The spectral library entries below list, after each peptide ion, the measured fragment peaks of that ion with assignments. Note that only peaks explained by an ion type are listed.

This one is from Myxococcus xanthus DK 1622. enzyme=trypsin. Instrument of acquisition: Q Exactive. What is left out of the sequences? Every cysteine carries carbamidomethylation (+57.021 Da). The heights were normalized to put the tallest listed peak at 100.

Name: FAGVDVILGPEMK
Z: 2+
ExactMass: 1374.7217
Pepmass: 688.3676
peakList:
  120.081: 100  # F immonium
  219.113: 62  # b2
  561.270: 51  # y5
  191.118: 49  # a2
  276.134: 46  # b3
  1001.534: 36  # y9
  674.354: 35  # y6
  129.102: 35  # y1-H2O
  787.438: 28  # y7
  1157.622: 25  # y11
  504.249: 20  # y4
  278.154: 14  # y2
  886.507: 12  # y8
  272.124: 9  # int. GVD
  490.229: 8  # b5
  284.124: 8  # int. GPE
  147.113: 8  # y1
  343.161: 7  # int. AGVD
  185.164: 6  # int. VI-CO
  1228.666: 6  # y12
  130.087: 5  # y1-NH3
  157.097: 5  # int. GV
  104.053: 5  # M immonium
  171.113: 5  # int. LG
  328.187: 5  # int. DVI
  187.108: 5  # int. VD-CO
  213.160: 5  # int. VI
  215.103: 5  # int. VD
Reliability: 0.99

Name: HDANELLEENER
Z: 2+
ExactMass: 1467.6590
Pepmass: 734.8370
peakList:
  110.072: 100  # H immonium
  253.093: 61  # b2
  1216.582: 31  # y10
  1331.609: 28  # y11
  902.456: 14  # y7
  175.119: 13  # y1
  1145.534: 13  # y9
  789.369: 13  # y6
  676.286: 11  # y5
  306.120: 10  # b3-H2O
  726.327: 9  # precursor-NH3^2
  1031.488: 9  # y8
  324.129: 8  # b3
  547.243: 8  # y4
  418.205: 5  # y3
  725.832: 5  # precursor-H2O^2
  567.214: 5  # b5
  680.301: 5  # b6
  438.173: 5  # b4
  304.162: 4  # y2
  235.083: 3  # b2-H2O
Reliability: 0.99

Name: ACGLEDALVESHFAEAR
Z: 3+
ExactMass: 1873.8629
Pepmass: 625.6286
peakList:
  946.436: 100  # y8
  1045.506: 79  # y9
  817.395: 60  # y7
  232.075: 59  # b2
  289.096: 54  # b3
  246.156: 49  # y2
  204.080: 39  # a2
  593.304: 38  # y5
  1158.590: 30  # y10
  316.114: 29  # int. EDA
  730.363: 29  # y6
  737.352: 27  # y13^2
  523.256: 23  # y9^2
  822.404: 23  # y15^2
  143.118: 23  # int. GL-CO
  300.156: 22  # int. GLE
  446.235: 22  # y4
  218.059: 22  # int. CG
  672.830: 21  # y12^2
  579.798: 21  # y10^2
  615.318: 21  # y11^2
  171.113: 20  # int. GL
  175.119: 17  # y1
  429.197: 16  # int. LEDA
  331.143: 16  # int. CGL
  1344.658: 12  # y12
  133.043: 11  # C(cam) immonium
  1229.625: 11  # y11
  409.201: 11  # y7^2
  728.348: 10  # y13-H2O^2
  365.686: 10  # y6^2
  245.077: 9  # int. ED
  415.182: 9  # int. GLED
Reliability: 0.99

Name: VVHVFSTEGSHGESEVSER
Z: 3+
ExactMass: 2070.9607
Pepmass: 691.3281
peakList:
  336.203: 100  # b3
  819.355: 88  # y15^2
  625.282: 75  # y17^3
  892.399: 66  # y8
  237.135: 64  # int. VH
  209.140: 50  # int. VH-CO
  868.890: 43  # y16^2
  745.820: 28  # y14^2
  171.149: 26  # a2
  515.234: 23  # y9^2
  706.336: 21  # y6
  435.271: 20  # b4
  175.119: 20  # y1
  937.419: 16  # y17^2
  1029.455: 15  # y9
  702.305: 15  # y13^2
  587.260: 15  # y11^2
  1173.513: 14  # y11
  490.261: 12  # y4
  810.349: 11  # y15-H2O^2
  835.378: 10  # y7
  391.193: 10  # y3
  318.194: 9  # b3-H2O
  658.306: 7  # y18^3
  1637.711: 6  # y15
  199.144: 6  # b2
  407.277: 6  # a4
  860.382: 6  # y16-NH3^2
  693.297: 6  # y13-H2O^2
Reliability: 0.99

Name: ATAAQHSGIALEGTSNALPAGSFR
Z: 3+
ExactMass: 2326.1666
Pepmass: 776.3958
peakList:
  634.331: 100  # y6
  747.416: 24  # y7
  908.458: 18  # b10
  932.492: 15  # y9
  1021.543: 15  # b11
  837.422: 14  # b9
  317.668: 13  # y6^2
  1019.522: 11  # y10
  818.452: 11  # y8
  790.887: 11  # b17^2
  1150.588: 10  # b12
  466.242: 8  # y4
  1177.601: 8  # y12
  537.279: 7  # y5
  175.119: 6  # y1
  273.119: 5  # int. SNA
  226.120: 5  # b3-H2O
  580.285: 5  # b6
  617.306: 4  # y6-NH3
  724.338: 4  # b8
  1306.649: 4  # y13
  171.113: 4  # int. GI
  781.881: 4  # b17-H2O^2
  1207.600: 4  # b13
  667.320: 4  # b7
  173.092: 3  # b2
Reliability: 0.99